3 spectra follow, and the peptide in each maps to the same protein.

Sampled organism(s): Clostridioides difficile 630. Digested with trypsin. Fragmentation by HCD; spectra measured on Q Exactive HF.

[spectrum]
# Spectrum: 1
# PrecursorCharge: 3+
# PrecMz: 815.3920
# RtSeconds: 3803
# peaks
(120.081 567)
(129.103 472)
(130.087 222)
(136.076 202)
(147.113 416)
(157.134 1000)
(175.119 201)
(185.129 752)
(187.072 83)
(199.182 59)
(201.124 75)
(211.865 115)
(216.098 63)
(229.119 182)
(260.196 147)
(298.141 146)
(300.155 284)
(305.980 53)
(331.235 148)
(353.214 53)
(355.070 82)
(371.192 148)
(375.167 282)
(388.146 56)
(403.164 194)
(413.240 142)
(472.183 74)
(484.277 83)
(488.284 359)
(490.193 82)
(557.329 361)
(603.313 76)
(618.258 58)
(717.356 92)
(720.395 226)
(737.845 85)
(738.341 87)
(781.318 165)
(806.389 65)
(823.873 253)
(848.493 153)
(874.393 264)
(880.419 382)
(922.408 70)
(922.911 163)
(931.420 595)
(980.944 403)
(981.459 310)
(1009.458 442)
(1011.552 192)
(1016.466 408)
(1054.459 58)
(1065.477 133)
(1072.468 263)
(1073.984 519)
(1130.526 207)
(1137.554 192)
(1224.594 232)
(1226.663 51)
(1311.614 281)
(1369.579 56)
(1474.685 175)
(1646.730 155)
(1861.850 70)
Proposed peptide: ALLDAVNTGDYSSKEYNDALER (prob. 0.99)
Fragment annotation:
- 175.12: y1 +R
- 488.28: y4 +ALE
- 603.31: y5 +D
- 717.36: y6 +N
- 880.42: y7 +Y
- 1009.46: y8 +E
- 1137.55: y9 +K
- 1224.59: y10 +S
- 1311.61: y11 +S
- 1474.69: y12 +Y
- 737.85: y12 2+
- 1646.73: y14 +GD
- 823.87: y14 2+
- 874.39: y15 2+ +T
- 931.42: y16 2+ +N
- 980.94: y17 2+ +V
- 1016.47: y18 2+ +A
- 1073.98: y19 2+ +D
- 1130.53: y20 2+ +L
- 185.13: b2 +AL
- 413.24: b4 +LD
- 484.28: b5 +A
- 922.41: y16-H2O 2+
- 922.91: y16-NH3 2+
- 1065.48: y19-NH3 2+
- 157.13: a2
- 187.07: DA internal
- 201.12: LD-CO internal
- 216.10: NT internal
- 229.12: LD internal
- 300.16: LDA internal
- 388.15: NTGD internal
- 136.08: Y immonium
- 738.34: y12 2+ isotope

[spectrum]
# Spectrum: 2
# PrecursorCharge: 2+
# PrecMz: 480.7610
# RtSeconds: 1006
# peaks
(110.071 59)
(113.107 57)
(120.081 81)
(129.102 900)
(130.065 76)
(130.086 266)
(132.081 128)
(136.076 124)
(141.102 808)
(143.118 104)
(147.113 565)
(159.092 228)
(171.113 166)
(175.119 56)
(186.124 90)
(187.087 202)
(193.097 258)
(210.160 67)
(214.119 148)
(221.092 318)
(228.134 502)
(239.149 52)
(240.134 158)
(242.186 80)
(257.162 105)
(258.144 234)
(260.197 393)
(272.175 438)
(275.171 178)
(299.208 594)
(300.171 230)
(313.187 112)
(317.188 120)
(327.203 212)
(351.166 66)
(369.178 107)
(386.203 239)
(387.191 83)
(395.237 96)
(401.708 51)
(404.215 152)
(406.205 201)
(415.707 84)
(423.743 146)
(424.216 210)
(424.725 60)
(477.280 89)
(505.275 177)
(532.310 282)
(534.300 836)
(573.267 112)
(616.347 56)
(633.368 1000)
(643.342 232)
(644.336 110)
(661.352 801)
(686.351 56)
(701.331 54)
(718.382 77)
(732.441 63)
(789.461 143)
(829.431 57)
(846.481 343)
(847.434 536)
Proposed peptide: LWEKEQK (prob. 0.99)
Fragment annotation:
- 147.11: y1 +K
- 275.17: y2 +Q
- 404.22: y3 +E
- 532.31: y4 +K
- 661.35: y5 +E
- 847.43: y6 +W
- 424.22: y6 2+
- 300.17: b2 +LW
- 686.35: b5 +EKE
- 129.10: y1-H2O
- 130.09: y1-NH3
- 257.16: y2-H2O
- 258.14: y2-NH3
- 386.20: y3-H2O
- 387.19: y3-NH3
- 643.34: y5-H2O
- 415.71: y6-NH3 2+
- 272.18: a2
- 573.27: WEKE internal
- 159.09: W immonium

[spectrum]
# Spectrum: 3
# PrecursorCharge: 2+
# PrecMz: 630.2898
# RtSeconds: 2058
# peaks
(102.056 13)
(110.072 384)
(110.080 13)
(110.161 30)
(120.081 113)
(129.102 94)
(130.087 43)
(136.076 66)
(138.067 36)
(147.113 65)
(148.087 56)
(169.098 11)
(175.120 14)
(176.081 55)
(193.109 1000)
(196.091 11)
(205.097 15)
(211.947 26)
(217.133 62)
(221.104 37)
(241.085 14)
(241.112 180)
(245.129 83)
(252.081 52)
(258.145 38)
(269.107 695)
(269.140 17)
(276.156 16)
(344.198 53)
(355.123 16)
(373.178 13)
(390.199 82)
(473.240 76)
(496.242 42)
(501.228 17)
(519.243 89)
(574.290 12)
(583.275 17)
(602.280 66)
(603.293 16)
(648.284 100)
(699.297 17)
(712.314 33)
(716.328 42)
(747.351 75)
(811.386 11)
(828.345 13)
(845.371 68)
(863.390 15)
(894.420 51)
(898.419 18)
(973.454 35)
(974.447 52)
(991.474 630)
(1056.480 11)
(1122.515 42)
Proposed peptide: HMPFVEENEK (prob. 0.99)
Fragment annotation:
- 147.11: y1 +K
- 276.16: y2 +E
- 390.20: y3 +N
- 519.24: y4 +E
- 648.28: y5 +E
- 747.35: y6 +V
- 894.42: y7 +F
- 991.47: y8 +P
- 496.24: y8 2+
- 1122.52: y9 +M
- 269.11: b2 +HM
- 129.10: y1-H2O
- 130.09: y1-NH3
- 258.15: y2-H2O
- 501.23: y4-H2O
- 974.45: y8-NH3
- 241.11: a2
- 217.13: PF-CO internal
- 245.13: PF internal
- 344.20: PFV internal
- 473.24: PFVE internal
- 602.28: PFVEE internal
- 716.33: PFVEEN internal
- 102.06: E immonium
- 110.07: H immonium
- 120.08: F immonium

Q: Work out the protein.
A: Proline iminopeptidase (pip, Q184M8).

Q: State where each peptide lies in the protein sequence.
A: LWEKEQK (136-142), ALLDAVNTGDYSSKEYNDALER (155-176), HMPFVEENEK (271-280).

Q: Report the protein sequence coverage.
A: Sequence coverage: 39/293 residues, 13%.